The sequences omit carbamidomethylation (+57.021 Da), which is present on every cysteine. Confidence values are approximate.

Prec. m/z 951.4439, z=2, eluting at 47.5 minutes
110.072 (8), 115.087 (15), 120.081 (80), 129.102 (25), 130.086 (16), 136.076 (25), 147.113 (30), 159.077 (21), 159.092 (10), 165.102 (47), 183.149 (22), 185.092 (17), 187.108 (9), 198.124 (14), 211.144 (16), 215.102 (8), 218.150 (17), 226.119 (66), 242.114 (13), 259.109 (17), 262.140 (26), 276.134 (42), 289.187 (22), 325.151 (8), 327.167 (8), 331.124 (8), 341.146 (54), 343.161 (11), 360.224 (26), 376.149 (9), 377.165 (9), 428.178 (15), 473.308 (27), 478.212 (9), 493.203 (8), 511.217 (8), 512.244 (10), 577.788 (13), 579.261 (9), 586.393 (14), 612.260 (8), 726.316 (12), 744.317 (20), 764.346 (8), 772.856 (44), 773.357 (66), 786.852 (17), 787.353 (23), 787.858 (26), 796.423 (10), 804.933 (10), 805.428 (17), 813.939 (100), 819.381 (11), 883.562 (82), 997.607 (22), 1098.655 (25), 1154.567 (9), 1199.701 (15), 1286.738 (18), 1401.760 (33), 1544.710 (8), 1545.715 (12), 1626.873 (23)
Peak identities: 110.072 [Imm-H] | 120.081 [Imm-F] | 129.102 [y1-H2O] | 130.086 [y1-NH3] | 147.113 [y1] | 187.108 [a2] | 215.102 [b2] | 787.858 [y12(2+)]
First choice: VDIPLEQCLFCEHNK, 0.60
Neutral mass: 1900.873 Da

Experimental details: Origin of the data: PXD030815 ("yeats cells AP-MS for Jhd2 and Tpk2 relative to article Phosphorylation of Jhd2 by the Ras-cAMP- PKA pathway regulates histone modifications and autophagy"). The biological material was derived from Saccharomyces cerevisiae. Recorded for this sample: material: affinity-purified protein complexes from cell lysate; medium: YPD rich medium; time: grown to OD600 1.0; extract: anti-FLAG or IgG bead affinity purification, on-bead trypsin digest. The peptides come from proteins digested with trypsin. MS/MS on Q Exactive HF, fragmentation by HCD.